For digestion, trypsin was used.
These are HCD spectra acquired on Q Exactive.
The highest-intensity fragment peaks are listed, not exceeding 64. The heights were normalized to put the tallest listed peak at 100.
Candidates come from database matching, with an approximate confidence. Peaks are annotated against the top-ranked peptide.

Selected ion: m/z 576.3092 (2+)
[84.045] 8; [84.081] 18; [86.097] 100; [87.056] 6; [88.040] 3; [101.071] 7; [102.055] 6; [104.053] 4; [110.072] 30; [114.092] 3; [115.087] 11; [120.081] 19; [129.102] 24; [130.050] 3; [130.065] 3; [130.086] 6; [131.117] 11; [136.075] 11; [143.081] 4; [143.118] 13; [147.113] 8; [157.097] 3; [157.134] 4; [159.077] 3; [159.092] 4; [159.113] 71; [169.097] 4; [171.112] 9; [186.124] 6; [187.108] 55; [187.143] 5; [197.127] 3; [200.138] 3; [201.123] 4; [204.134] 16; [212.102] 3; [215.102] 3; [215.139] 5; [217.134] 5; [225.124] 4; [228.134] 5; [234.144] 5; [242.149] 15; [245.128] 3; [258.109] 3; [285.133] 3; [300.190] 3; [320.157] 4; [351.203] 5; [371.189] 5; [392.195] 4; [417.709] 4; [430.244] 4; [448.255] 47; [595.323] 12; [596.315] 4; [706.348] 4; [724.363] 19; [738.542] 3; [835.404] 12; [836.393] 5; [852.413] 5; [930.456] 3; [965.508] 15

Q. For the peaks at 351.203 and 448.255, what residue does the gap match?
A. With a residue mass of 97.053, proline (P) matches the gap of 97.052.

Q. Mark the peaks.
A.
147.113  y1
204.134  y2
351.203  y3
448.255  y4
595.323  y5
724.363  y6
965.508  y8
187.108  b2
300.190  b3
129.102  y1-18
130.086  y1-17
186.124  y2-18
430.244  y4-18
706.348  y6-18
835.404  y7-17
417.709  y7-18^2
169.097  b2-18
159.113  a2
217.134  FP-28 internal
242.149  LQ internal
245.128  FP internal
258.109  QE internal
371.189  LQE internal
392.195  FPF internal
84.045  Imm-E-18
84.081  Imm-K-17
86.097  Imm-L/I
101.071  Imm-Q
102.055  Imm-E
120.081  Imm-F

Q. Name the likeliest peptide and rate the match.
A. SVLQEFPFGK, probability 0.99